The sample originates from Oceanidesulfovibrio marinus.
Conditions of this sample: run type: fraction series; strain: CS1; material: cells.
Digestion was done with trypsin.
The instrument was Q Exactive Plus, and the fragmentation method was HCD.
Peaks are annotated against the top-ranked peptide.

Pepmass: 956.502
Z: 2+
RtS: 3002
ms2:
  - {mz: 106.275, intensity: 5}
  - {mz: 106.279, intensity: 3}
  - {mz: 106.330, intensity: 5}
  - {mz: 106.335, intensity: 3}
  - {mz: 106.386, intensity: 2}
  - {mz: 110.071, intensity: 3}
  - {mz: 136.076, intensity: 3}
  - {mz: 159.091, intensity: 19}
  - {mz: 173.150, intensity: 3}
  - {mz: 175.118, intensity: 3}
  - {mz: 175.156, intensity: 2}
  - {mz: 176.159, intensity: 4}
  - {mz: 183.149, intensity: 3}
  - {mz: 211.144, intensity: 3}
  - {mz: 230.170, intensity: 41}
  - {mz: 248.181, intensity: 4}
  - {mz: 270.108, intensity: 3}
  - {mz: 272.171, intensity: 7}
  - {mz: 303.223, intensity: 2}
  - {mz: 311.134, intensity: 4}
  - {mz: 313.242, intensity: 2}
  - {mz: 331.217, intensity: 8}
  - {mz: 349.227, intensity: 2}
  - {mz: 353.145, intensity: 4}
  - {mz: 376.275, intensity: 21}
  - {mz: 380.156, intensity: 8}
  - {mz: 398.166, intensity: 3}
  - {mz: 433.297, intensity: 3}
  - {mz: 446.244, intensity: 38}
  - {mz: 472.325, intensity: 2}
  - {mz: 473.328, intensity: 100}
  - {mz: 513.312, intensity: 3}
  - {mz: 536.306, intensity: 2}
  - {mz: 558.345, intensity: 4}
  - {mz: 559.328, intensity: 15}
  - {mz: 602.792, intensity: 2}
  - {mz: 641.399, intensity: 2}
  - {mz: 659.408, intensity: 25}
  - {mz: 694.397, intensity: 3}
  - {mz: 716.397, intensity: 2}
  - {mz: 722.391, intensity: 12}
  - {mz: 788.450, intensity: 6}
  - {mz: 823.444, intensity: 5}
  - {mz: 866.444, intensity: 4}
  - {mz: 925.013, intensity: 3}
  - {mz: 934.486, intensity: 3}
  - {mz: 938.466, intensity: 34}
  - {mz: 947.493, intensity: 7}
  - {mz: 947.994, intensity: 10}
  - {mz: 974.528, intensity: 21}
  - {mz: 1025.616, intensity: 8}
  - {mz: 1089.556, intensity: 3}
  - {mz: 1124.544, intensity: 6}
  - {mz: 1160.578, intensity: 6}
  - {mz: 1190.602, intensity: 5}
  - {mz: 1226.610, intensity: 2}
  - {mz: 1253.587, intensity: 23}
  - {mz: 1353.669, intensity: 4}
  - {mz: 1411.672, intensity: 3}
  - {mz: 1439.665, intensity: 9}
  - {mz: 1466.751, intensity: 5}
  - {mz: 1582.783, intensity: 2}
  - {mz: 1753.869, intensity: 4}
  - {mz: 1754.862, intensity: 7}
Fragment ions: 473.33 (y2), 230.17 (tag ion), 446.24 (b2), 938.47 (b6), 659.41 (y3), 1253.59 (b8), 974.53 (y5), 376.28 (y1), 159.09 (W immonium), 559.33 (b3), 722.39 (b4), 947.99 (precursor-H2O 2+ 13C), 1439.67 (b9), 331.22 (b1), 947.49 (precursor-H2O 2+), 1124.54 (b7), 788.45 (y4), 1190.60 (y7), 823.44 (b5), 1466.75 (y9), 1353.67 (y8), 1411.67 (a9), 136.08 (Y immonium), 1089.56 (y6), 694.40 (a4), 303.22 (a1), 641.40 (y3-H2O)
Proposed peptides: {"[TMT6plex]-TDLYTDWEWPK[TMT6plex]": 0.99}
Modified residues: a TMT 6/10/11-plex tag on the N-terminus and a TMT 6/10/11-plex tag on K11 | Elemental formula: C85[13C]8H132N16[15N]2O25 | Share of listed intensity explained: 76% | Bond coverage: 10 of 10 | From protein: Periplasmic [NiFe] hydrogenase large subunit (DQK91_07035, A0A6P1ZIP9) | Measured neutral mass: 1910.989 Da